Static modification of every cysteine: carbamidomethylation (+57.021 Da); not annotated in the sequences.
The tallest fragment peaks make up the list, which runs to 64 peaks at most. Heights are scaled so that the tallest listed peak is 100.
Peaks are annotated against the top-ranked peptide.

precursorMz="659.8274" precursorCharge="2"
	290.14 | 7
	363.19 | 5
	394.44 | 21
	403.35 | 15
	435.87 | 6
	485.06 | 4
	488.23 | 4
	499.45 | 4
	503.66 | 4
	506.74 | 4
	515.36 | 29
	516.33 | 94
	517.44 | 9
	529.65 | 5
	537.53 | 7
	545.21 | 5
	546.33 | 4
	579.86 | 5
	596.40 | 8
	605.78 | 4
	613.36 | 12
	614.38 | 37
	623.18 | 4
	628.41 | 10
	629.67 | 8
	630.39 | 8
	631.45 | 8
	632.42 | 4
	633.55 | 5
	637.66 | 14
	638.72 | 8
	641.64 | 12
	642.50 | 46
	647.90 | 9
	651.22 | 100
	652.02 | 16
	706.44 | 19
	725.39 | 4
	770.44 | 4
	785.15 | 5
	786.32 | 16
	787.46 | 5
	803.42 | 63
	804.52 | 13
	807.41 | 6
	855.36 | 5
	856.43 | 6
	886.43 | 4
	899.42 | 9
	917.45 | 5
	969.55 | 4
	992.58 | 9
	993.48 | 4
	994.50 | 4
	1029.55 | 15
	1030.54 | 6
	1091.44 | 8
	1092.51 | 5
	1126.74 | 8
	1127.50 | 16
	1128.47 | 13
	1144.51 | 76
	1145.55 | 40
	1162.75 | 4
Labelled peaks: 394.44 y6^2+; 403.35 y3 or b3; 499.45 y4-17; 515.36 y8^2+ or b8^2+; 516.33 y4; 517.44 y4 13C; 579.86 y9^2+; 613.36 y5-18; 614.38 y5-17; 651.22 precursor-18^2+; 770.44 y6-17; 786.32 b6-17; 803.42 b6; 804.52 b6 13C; 899.42 b7-17 or y7-17; 1029.55 b8 or y8; 1127.50 b9-17; 1128.47 b9-17 13C; 1144.51 b9; 1145.55 b9 13C
Proposed peptides:
1. CEIERDLIDR - near certain
Elemental formula: C53H91N17O20S
Calculated mass: 1317.6347 Da
Error: +4.2 ppm
Explained intensity: 64%
Bond coverage: 4 of 9
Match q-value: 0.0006
Measured neutral mass: 1317.640 Da

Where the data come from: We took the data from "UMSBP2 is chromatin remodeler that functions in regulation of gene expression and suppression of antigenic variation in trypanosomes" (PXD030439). The biological source of the sample is Trypanosoma brucei. Recorded for this sample: material: cell lysate; treatment: affinity pull-down with TbUMSBP2 bait; extract: high-salt eluate, SDS-PAGE gel band, tryptic digest. The protein sample was treated with trypsin for digestion. Mass spectrometer LTQ Orbitrap, fragmentation CID. Fragment m/z values are accurate only to about 0.5.